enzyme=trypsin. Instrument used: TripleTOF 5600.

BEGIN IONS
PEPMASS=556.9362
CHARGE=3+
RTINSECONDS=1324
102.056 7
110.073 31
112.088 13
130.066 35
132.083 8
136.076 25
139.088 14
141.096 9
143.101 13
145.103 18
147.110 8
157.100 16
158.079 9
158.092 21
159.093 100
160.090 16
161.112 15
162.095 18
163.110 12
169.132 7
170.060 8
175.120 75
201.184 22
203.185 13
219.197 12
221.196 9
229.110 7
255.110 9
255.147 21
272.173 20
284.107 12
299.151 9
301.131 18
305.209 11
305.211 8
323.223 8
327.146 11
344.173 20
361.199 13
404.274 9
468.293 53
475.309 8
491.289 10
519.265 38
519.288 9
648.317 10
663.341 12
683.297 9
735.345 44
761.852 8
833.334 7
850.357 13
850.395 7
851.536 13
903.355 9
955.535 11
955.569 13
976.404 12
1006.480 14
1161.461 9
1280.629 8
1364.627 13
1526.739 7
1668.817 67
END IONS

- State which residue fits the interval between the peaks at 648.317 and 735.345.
  The gap amounts to 87.028; the matching residue is serine (S) at residue mass 87.032.

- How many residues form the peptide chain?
  The peptide is 11 residues long.

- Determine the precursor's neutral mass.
  1667.787 Da = 3 × (m/z − 1.00728).

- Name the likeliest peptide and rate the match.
  (itraq8)-WGDRDSEGTWR
Est. probability: 0.99

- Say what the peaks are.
  175.12  y1
361.20  y2
519.27  y4
648.32  y5
735.35  y6
850.36  y7
1006.48  y8
491.29  b1
663.34  b3
158.09  y1-NH3
344.17  y2-NH3
833.33  y7-NH3
1668.82  prec
102.06  imm. E
112.09  imm. R-NH3
159.09  imm. W

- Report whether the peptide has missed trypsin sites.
  1: after R4.